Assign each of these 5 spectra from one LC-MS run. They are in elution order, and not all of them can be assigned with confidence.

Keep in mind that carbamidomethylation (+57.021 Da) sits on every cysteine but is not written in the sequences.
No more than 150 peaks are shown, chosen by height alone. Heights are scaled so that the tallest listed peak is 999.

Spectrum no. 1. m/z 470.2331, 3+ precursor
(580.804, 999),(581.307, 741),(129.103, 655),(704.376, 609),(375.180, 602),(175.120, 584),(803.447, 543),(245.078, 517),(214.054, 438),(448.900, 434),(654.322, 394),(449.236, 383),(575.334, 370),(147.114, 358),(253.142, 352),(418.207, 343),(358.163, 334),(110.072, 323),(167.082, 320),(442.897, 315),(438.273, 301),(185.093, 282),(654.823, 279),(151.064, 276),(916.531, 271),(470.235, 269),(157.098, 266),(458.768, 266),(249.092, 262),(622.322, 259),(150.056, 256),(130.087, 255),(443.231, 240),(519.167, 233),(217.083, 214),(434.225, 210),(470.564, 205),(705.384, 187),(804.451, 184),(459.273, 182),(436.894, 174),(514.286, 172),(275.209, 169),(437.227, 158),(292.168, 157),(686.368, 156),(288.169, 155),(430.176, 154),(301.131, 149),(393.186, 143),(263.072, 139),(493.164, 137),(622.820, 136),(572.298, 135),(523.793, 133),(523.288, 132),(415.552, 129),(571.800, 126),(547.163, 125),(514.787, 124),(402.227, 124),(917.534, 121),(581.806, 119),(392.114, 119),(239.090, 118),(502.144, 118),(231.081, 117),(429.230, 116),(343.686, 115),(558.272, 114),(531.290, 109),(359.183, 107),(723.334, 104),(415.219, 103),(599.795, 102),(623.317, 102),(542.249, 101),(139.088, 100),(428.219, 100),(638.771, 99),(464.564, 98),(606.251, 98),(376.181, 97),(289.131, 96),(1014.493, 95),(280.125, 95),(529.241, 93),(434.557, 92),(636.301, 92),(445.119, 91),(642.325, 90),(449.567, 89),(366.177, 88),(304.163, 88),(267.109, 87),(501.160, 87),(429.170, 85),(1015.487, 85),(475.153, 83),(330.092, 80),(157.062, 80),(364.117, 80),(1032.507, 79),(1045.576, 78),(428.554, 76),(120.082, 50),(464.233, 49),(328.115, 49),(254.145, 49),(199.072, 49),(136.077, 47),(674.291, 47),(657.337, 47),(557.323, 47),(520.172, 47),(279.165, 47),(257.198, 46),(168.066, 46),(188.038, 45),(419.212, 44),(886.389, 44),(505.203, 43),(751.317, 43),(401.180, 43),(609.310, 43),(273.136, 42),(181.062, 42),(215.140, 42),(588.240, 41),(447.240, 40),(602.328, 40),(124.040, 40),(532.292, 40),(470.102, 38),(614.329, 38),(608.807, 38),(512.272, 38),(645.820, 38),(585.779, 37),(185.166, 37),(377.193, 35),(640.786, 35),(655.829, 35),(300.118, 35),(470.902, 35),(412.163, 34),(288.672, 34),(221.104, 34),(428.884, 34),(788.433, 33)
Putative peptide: TM(ox)DELVEHYKK, secure
PTMs: oxidation on M2; Share of listed intensity explained: 56%; Source protein: Cytoplasmic protein NCK2 (NCK2, O43639); Taxon: Homo sapiens
Labelled peaks:
immonium H	110.072
y1-H2O	129.103
y1-NH3	130.087
immonium Y	136.077
y1	147.114
b2-CH4SO	185.093
b2-H2O	231.081
b2	249.092
y2-H2O	257.198
y2	275.209
y4++	288.169
y4++ 13C	288.672
b3-CH4SO	300.118
y5-H2O++	343.686
internal DEL	358.163
b3	364.117
internal VEH	366.177
internal M(ox)DE	392.114
y6++	402.227
internal EHY-H2O	412.163
internal HYK	429.230
internal EHY	430.176
y3	438.273
precursor-CH4SO+++	448.900
precursor-CH4SO+++ 13C	449.236
precursor-CH4SO+++ 13C2	449.567
y7++	458.768
y7++ 13C	459.273
precursor-H2O+++	464.233
precursor+++	470.235
precursor+++ 13C	470.564
precursor+++ 13C2	470.902
b4-H2O	475.153
b4	493.164
y8-H2O++	514.286
y8-H2O++ 13C	514.787
y8++	523.288
y8++ 13C	523.793
internal VEHY	529.241
b5-CH4SO	542.249
y4-H2O	557.323
internal EHYK	558.272
y9-H2O++	571.800
y9-H2O++ 13C	572.298
y4	575.334
y9++	580.804
y9++ 13C	581.307
y9++ 13C2	581.806
b5-H2O	588.240
b5	606.251
y10-CH4SO++	622.322
y10-CH4SO++ 13C	622.820
y10-CH4SO++ 13C2	623.317
y10++	654.322
y10++ 13C	654.823
y5-H2O	686.368
y5	704.376
y5 13C	705.384
y6	803.447
y6 13C	804.451
y7	916.531
y7 13C	917.534
y8	1045.576

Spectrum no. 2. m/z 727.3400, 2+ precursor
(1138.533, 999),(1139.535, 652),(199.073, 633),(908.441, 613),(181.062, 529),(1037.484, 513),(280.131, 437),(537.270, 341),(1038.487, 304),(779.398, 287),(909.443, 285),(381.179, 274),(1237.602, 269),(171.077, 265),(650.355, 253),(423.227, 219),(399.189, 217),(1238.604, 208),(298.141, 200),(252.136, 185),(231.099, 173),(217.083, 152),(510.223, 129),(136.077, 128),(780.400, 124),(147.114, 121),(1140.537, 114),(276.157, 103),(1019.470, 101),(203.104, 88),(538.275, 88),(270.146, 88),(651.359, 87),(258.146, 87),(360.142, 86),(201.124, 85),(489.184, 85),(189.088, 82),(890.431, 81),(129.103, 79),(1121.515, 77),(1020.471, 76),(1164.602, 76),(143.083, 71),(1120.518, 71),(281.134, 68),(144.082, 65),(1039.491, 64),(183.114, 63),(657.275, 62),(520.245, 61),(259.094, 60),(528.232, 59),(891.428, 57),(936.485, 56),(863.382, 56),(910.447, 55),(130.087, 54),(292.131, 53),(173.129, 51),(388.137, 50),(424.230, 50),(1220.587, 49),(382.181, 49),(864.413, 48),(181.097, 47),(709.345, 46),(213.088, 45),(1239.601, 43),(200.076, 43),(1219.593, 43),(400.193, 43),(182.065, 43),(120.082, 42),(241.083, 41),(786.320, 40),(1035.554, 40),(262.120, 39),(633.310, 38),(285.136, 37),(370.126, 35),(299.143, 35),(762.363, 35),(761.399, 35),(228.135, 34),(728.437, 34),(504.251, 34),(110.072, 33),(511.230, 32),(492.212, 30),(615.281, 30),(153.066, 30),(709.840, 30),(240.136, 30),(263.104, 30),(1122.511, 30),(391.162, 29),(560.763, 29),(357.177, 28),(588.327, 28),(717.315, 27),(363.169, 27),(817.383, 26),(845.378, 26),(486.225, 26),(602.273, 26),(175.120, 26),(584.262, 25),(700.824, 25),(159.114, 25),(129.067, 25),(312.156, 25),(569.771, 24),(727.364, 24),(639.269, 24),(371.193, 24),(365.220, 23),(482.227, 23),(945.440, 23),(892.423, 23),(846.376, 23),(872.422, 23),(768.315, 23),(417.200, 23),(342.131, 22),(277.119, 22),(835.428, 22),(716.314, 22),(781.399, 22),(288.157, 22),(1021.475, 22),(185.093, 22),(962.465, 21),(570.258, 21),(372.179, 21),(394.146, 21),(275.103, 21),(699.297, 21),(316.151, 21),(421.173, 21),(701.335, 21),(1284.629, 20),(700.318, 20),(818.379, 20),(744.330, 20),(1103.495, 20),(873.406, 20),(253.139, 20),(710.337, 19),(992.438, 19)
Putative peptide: (ac)-SSVTEEELNFEK, secure
PTMs: acetylation on the N-terminus; Share of listed intensity explained: 70%; Source protein: Cytoplasmic protein NCK2 (NCK2, O43639); Taxon: Homo sapiens
Labelled peaks:
immonium F	120.082
y1-H2O	129.103
y1-NH3	130.087
y1	147.114
internal VT-CO	173.129
internal VT-H2O	183.114
a2	189.088
b2-H2O	199.073
b2-H2O 13C	200.076
internal VT	201.124
internal TE-CO	203.104
internal TE-H2O	213.088
b2	217.083
internal LN	228.135
internal TE	231.099
internal EE-H2O	241.083
y2-H2O	258.146
internal EE	259.094
internal NF	262.120
y2	276.157
internal FE	277.119
a3	288.157
b3-H2O	298.141
b3-H2O 13C	299.143
b3	316.151
internal TEE-H2O	342.131
internal ELN	357.177
internal TEE	360.142
internal EEE-H2O	370.126
internal EEL	372.179
internal EEE	388.137
internal NFE	391.162
b4-H2O	399.189
b4-H2O 13C	400.193
b4	417.200
y3	423.227
y3 13C	424.230
internal EELN	486.225
internal TEEE	489.184
internal ELNF	504.251
y4-NH3	520.245
b5-H2O	528.232
y4	537.270
y4 13C	538.275
y9-H2O++	560.763
y9++	569.771
y5	650.355
y5 13C	651.359
b6-H2O	657.275
y6	779.398
y6 13C	780.400
y6 13C2	781.399
b7-H2O	786.320
y7-H2O	890.431
y7-H2O 13C	891.428
y7-H2O 13C2	892.423
y7	908.441
y7 13C	909.443
y7 13C2	910.447
y8-H2O	1019.470
y8-H2O 13C	1020.471
y8-H2O 13C2	1021.475
y8	1037.484
y8 13C	1038.487
y8 13C2	1039.491
y9-H2O	1120.518
y9-NH3	1121.515
y9-NH3 13C	1122.511
y9	1138.533
y9 13C	1139.535
y9 13C2	1140.537
y10-H2O	1219.593
y10-H2O 13C	1220.587
y10	1237.602
y10 13C	1238.604
y10 13C2	1239.601

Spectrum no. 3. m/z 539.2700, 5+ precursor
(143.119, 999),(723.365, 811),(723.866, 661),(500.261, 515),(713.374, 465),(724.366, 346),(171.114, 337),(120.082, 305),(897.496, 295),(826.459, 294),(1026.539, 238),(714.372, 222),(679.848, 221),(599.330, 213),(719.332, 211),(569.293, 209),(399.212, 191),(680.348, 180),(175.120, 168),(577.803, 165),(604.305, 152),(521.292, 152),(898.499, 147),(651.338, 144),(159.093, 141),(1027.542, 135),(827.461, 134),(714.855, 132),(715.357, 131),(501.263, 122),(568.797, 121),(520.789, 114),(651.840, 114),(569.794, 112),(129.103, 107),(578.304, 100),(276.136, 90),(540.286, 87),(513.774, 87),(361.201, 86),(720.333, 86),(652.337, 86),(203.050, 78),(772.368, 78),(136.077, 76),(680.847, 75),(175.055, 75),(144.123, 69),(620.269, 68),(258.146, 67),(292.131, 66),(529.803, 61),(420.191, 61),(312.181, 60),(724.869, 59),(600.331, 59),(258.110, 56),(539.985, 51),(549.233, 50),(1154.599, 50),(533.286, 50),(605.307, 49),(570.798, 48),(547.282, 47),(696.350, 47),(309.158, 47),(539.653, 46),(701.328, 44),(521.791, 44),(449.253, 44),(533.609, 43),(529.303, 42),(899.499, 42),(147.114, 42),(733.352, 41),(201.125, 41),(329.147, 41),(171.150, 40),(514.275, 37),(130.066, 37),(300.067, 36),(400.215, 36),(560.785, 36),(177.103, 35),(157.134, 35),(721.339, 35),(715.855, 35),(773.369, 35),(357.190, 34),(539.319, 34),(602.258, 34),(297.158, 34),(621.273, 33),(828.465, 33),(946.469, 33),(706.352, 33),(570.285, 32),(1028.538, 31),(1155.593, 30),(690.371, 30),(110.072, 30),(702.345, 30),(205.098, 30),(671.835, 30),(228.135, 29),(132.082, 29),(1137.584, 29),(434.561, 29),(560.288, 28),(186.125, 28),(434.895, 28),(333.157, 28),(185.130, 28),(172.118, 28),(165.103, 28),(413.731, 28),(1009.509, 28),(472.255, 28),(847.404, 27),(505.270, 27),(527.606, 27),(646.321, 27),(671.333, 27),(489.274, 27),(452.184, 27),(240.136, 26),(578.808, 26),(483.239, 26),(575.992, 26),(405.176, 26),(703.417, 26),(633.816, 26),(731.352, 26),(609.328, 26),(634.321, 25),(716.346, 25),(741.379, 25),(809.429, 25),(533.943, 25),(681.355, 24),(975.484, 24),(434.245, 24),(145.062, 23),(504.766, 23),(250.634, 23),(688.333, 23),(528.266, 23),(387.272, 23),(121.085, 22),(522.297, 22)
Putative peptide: (ac)-QSVHEQPTKGLSGFQEALNVTSHR, probable
PTMs: acetylation on the N-terminus; Share of listed intensity explained: 75%; Source protein: TRAF2 and NCK-interacting protein kinase (TNIK, Q9UKE5); Taxon: Homo sapiens
Labelled peaks:
immonium H	110.072
immonium F	120.082
immonium F 13C	121.085
internal GL-CO	143.119
internal GL-CO 13C	144.123
internal SG	145.062
internal AL-CO	157.134
internal GL	171.114
internal GL 13C	172.118
y1	175.120
internal GF-CO	177.103
internal AL	185.130
internal KG	186.125
internal LS	201.125
internal GF	205.098
internal LN	228.135
internal GLS-H2O	240.136
y4++	250.634
b2	258.110
internal GLS	258.146
internal FQ	276.136
internal SGF	292.131
y2	312.181
internal QEA	329.147
internal GFQ	333.157
y6++	357.190
y3	399.212
y3 13C	400.215
y7++	413.731
internal SGFQ	420.191
y11+++	434.561
y11+++ 13C	434.895
y8++	449.253
y4-NH3	483.239
y4	500.261
y4 13C	501.263
y9-H2O++	504.766
y9-H2O++ 13C	505.270
y9++	513.774
y9++ 13C	514.275
y10-H2O++	568.797
y10-NH3++	569.293
y10-NH3++ 13C	569.794
y10++	577.803
y10++ 13C	578.304
y10++ 13C2	578.808
y5	599.330
y5 13C	600.331
y11++	651.338
y11++ 13C	651.840
y11++ 13C2	652.337
y12-NH3++	671.333
y12-NH3++ 13C	671.835
y12++	679.848
y12++ 13C	680.348
y12++ 13C2	680.847
y12++ 13C3	681.355
b13++	696.350
y6	713.374
y6 13C	714.372
y13-NH3++	714.855
y13-NH3++ 13C	715.357
y13-NH3++ 13C2	715.855
y13++	723.365
y13++ 13C	723.866
y13++ 13C2	724.366
y13++ 13C3	724.869
y7-NH3	809.429
y7	826.459
y7 13C	827.461
y7 13C2	828.465
y8	897.496
y8 13C	898.499
y8 13C2	899.499
y9-NH3	1009.509
y9	1026.539
y9 13C	1027.542
y9 13C2	1028.538
y10	1154.599
y10 13C	1155.593

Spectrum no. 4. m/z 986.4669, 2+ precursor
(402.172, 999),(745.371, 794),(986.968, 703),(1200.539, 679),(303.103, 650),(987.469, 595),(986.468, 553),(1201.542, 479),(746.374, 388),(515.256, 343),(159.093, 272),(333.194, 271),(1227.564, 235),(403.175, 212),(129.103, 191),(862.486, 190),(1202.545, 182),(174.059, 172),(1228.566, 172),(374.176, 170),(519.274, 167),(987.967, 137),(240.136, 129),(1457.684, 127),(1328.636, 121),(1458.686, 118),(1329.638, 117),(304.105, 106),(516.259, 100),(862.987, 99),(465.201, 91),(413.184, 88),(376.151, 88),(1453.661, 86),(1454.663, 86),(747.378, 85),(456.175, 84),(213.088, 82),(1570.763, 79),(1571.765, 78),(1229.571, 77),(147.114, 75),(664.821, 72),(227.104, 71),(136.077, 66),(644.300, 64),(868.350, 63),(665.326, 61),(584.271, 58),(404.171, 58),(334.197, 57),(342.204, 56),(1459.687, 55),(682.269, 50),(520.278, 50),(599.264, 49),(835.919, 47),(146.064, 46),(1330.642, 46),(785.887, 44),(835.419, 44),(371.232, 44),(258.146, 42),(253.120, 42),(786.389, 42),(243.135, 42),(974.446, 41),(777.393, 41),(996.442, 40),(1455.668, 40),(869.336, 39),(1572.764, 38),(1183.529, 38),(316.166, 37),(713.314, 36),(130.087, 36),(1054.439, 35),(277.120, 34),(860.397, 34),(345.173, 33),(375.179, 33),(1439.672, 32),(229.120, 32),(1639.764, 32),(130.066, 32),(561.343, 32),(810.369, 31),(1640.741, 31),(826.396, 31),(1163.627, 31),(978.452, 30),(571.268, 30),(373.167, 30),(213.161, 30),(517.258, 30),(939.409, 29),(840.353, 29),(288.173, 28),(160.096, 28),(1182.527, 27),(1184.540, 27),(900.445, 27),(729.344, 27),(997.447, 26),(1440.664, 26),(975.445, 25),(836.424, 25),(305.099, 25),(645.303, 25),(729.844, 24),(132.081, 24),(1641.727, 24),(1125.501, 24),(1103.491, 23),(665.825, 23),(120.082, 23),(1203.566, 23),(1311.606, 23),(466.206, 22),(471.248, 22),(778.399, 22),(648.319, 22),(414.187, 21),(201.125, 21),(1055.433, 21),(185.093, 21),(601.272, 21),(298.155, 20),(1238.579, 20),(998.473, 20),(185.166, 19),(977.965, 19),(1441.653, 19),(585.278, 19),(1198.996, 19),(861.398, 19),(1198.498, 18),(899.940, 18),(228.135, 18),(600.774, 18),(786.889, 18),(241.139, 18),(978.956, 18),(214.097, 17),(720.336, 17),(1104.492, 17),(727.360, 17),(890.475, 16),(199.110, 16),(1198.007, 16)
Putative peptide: (ac)-MEVIEKPENDPEWWK, secure
PTMs: acetylation on the N-terminus; Share of listed intensity explained: 87%; Source protein: Cytoplasmic protein NCK2 (NCK2, O43639); Taxon: Homo sapiens
Labelled peaks:
y1-H2O	129.103
y1-NH3	130.087
a1	146.064
y1	147.114
immonium W	159.093
immonium W 13C	160.096
b1	174.059
internal DP-CO	185.093
internal VI-CO	185.166
internal PE-CO	199.110
internal EV-CO	201.125
internal DP	213.088
internal VI	213.161
internal PE	227.104
internal EV	229.120
internal EK-H2O	240.136
internal EK-H2O 13C	241.139
internal IE	243.135
internal EK	258.146
b2	303.103
b2 13C	304.105
y2-NH3	316.166
y2	333.194
y2 13C	334.197
internal EVI	342.204
internal WW-CO	345.173
internal IEK	371.232
internal WW	373.167
a3	374.176
a3 13C	375.179
b3	402.172
b3 13C	403.175
internal PEW	413.184
internal PEW 13C	414.187
internal PEND	456.175
internal EVIE	471.248
b4	515.256
b4 13C	516.259
b4 13C2	517.258
y3	519.274
y3 13C	520.278
internal PEWW	599.264
y9++	600.774
y9++ 13C	601.272
b5	644.300
b5 13C	645.303
y4	648.319
y10++	664.821
y10++ 13C	665.326
y10++ 13C2	665.825
internal PENDPE	682.269
y11-H2O++	720.336
y5-H2O	727.360
y11++	729.344
y11++ 13C	729.844
y5	745.371
y5 13C	746.374
y5 13C2	747.378
y12++	785.887
y12++ 13C	786.389
y12++ 13C2	786.889
y13++	835.419
y13++ 13C	835.919
y13++ 13C2	836.424
y6	860.397
y6 13C	861.398
y14++	899.940
y14++ 13C	900.445
y7	974.446
y7 13C	975.445
precursor++	986.468
precursor++ 13C	986.968
precursor++ 13C2	987.469
precursor++ 13C3	987.967
y8	1103.491
y8 13C	1104.492
y9-H2O	1182.527
y9-H2O 13C	1183.529
y9-H2O 13C2	1184.540
y9	1200.539
y9 13C	1201.542
y9 13C2	1202.545
b10	1227.564
b10 13C	1228.566
b10 13C2	1229.571
y10-NH3	1311.606
y10	1328.636
y10 13C	1329.638
y10 13C2	1330.642
y11-H2O	1439.672
y11-H2O 13C	1440.664
b12	1453.661
b12 13C	1454.663
b12 13C2	1455.668
y11	1457.684
y11 13C	1458.686
y11 13C2	1459.687
y12	1570.763
y12 13C	1571.765
y12 13C2	1572.764

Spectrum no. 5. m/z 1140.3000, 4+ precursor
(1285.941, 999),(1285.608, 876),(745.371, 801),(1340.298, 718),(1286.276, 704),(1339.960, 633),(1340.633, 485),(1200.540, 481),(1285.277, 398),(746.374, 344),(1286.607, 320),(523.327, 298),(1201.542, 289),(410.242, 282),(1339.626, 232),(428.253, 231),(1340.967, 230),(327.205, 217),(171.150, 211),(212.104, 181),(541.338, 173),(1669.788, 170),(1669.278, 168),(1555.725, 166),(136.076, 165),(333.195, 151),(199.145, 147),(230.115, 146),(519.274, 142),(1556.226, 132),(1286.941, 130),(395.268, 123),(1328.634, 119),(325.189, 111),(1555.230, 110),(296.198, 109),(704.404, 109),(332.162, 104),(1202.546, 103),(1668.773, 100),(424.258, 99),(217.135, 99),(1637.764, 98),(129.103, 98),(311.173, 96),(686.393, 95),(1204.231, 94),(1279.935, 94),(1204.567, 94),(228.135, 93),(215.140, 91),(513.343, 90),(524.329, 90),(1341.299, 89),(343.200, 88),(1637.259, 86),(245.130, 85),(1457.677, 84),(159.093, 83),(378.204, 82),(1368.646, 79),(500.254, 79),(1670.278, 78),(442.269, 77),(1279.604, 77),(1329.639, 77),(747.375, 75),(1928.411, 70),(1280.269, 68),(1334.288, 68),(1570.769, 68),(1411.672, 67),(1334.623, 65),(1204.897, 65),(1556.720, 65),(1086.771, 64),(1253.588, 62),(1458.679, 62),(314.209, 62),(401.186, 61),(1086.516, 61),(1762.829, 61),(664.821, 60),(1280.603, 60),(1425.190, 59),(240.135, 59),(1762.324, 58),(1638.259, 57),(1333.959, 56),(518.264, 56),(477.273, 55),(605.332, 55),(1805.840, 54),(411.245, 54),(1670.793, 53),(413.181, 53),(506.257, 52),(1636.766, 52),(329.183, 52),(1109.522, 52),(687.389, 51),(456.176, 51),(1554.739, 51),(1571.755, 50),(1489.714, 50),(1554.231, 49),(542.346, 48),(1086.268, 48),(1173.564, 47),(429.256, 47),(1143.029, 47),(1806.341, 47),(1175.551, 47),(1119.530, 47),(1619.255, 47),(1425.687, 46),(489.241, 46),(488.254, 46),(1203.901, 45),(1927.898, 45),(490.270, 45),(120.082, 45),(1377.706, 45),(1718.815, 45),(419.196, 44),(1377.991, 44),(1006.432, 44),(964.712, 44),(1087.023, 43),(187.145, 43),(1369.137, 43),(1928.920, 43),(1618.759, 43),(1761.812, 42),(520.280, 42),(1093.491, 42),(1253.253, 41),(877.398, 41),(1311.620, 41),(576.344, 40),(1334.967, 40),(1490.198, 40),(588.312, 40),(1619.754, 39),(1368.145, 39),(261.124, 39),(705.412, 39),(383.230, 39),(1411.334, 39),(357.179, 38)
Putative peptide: VVQTLYPFSSVTEEELNFEKGETMEVIEKPENDPEWWK as its M+1 isotope, favoured or VVQTLYPFSSVTEEELN(deam)FEKGETMEVIEKPENDPEWWK, outside chance
Source protein: Cytoplasmic protein NCK2 (NCK2, O43639); Taxon: Homo sapiens
Labelled peaks, taking the likeliest candidate:
immonium F	120.082
y1-H2O	129.103
immonium Y	136.076
immonium W	159.093
a2	171.150
internal TL-CO	187.145
b2	199.145
internal QT-H2O	212.104
internal TL	215.140
internal PF-CO	217.135
internal VQ	228.135
internal QT	230.115
internal PF	245.130
internal YP	261.124
internal VQT-H2O	311.173
internal QTL-H2O	325.189
b3	327.205
internal VQT	329.183
internal PFS	332.162
y2	333.195
internal QTL	343.200
internal ELN	357.179
internal TLY	378.204
b4-H2O	410.242
b4-H2O 13C	411.245
internal PEW	413.181
internal PFSS	419.196
b4	428.253
b4 13C	429.256
internal VQTL	442.269
internal PEND	456.176
a5	513.343
internal PFSSV	518.264
y3	519.274
y3 13C	520.280
b5-H2O	523.327
b5-H2O 13C	524.329
b5	541.338
b5 13C	542.346
y10++	664.821
b6-H2O	686.393
b6	704.404
b6 13C	705.412
y5	745.371
y5 13C	746.374
y5 13C2	747.375
y9	1200.540
y9 13C	1201.542
y9 13C2	1202.546
y30+++	1203.901
y30+++ 13C	1204.231
y30+++ 13C2	1204.567
y30+++ 13C3	1204.897
y32+++	1285.277
y32+++ 13C	1285.608
y32+++ 13C2	1285.941
y32+++ 13C3	1286.276
y10	1328.634
y10 13C	1329.639
y33+++	1339.626
y33+++ 13C	1339.960
y33+++ 13C2	1340.298
y33+++ 13C3	1340.633
y22++	1368.145
y22++ 13C	1368.646
y22++ 13C2	1369.137
y11	1457.677
y11 13C	1458.679
y12	1570.769
y27++	1668.773
y27++ 13C	1669.278
y27++ 13C2	1669.788
y27++ 13C3	1670.278
y29++	1761.812
y29++ 13C	1762.324
y29++ 13C2	1762.829

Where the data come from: Derived from Homo sapiens. MS/MS fragmentation: HCD.